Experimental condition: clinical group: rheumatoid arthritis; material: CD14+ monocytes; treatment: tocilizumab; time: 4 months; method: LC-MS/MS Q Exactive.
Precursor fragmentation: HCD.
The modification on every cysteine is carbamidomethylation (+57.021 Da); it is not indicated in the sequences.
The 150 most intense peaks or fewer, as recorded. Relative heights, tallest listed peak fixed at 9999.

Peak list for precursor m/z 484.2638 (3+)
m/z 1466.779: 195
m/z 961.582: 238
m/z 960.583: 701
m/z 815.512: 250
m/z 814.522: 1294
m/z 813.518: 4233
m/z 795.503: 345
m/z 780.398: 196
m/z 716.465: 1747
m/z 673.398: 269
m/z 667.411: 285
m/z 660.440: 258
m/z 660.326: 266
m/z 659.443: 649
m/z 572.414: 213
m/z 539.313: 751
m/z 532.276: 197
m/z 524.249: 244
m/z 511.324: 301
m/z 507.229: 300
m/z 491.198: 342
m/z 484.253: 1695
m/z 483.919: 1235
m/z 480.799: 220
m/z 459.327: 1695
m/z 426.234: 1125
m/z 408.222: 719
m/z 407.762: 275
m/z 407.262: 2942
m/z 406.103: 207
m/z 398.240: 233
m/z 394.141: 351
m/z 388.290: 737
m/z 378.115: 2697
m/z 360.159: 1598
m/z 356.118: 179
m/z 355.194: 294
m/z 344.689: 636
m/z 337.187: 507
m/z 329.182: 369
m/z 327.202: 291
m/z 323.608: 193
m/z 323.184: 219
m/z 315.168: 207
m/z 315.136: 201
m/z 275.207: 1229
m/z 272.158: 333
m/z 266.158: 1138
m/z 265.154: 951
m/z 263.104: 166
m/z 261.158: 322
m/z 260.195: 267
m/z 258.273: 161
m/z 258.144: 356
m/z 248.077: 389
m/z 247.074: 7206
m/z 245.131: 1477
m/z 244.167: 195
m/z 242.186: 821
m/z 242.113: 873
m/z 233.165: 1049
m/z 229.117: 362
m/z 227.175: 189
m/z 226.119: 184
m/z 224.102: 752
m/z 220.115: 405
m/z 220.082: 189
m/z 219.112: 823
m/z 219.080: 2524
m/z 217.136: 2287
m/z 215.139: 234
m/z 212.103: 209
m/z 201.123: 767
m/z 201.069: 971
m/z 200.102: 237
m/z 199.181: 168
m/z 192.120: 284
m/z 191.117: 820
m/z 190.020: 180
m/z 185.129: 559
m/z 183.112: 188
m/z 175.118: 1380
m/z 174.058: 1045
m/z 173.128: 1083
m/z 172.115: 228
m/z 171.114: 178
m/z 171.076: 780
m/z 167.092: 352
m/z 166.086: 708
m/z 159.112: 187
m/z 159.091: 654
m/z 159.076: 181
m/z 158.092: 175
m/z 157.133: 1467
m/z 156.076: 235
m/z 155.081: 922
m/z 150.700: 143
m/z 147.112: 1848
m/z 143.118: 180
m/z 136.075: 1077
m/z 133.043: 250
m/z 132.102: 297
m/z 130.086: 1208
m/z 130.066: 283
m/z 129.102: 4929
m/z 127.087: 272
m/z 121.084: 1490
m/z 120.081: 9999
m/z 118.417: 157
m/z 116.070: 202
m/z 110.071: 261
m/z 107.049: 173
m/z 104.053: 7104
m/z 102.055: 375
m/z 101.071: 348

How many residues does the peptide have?
Peptide length = 13 residues.

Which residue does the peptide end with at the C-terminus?
Lysine, K.

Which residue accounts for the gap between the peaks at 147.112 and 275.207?
For a gap of 128.095, the match is lysine (K), with residue mass 128.095.

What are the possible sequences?
1. MDMLFPGSIALKK (99%)

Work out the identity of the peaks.
immonium M 104.05, immonium F 120.08, immonium F 13C 121.08, internal PG-CO 127.09, y1-H2O 129.10, y1-NH3 130.09, y1 147.11, internal PG 155.08, internal IA-CO 157.13, internal SI-CO 173.13, internal SI-H2O 183.11, internal IA 185.13, internal SI 201.12, internal ML-CO 217.14, a2 219.08, a2 13C 220.08, internal PGS-H2O 224.10, internal LF-CO 233.17, internal PGS 242.11, internal LK 242.19, internal ML 245.13, b2 247.07, b2 13C 248.08, internal GSI 258.14, internal LF 261.16, internal SIA 272.16, y2 275.21, internal GSIA 329.18, internal PGSI 355.19, internal DML 360.16, b3 378.12, y3 388.29, y8++ 407.26, y8++ 13C 407.76, internal PGSIA 426.23, y4 459.33, y9++ 480.80, b4 491.20, internal DMLF 507.23, y5 572.41, y6 659.44, y7 716.47, y8-H2O 795.50, y8 813.52, y8 13C 814.52, y9 960.58, y9 13C 961.58

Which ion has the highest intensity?
That's immonium F at m/z 120.081, in other words the immonium ion of phenylalanine.

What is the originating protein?
Microtubule-associated protein RP/EB family member 1 (MAPRE1, Q15691), residues 48 to 60.